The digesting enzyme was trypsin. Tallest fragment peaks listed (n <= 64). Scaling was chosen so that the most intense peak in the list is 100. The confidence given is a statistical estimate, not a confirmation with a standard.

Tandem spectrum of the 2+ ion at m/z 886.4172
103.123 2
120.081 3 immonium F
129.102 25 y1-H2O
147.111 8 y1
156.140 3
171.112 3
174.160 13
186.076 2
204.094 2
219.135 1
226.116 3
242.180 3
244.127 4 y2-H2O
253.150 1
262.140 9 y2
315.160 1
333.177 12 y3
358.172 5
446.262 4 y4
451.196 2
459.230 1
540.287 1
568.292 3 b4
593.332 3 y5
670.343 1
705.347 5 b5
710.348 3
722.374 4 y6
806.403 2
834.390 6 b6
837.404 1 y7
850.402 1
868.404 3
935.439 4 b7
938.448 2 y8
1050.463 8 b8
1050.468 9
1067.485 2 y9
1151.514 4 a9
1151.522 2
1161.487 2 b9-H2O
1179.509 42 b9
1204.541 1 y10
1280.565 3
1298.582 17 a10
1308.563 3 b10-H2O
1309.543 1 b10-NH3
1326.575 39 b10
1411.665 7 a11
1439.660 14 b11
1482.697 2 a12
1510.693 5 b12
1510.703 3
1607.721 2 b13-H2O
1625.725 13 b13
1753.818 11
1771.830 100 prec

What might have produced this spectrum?
RTYFHETDEFIADK
Confidence: near certain

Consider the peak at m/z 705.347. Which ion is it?
Assignment for m/z 705.347: b5, i.e. the first 5 residues (RTYFH), charge 1+.

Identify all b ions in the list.
b4, b5, b6, b7, b8, b9, b10, b11, b12 and b13.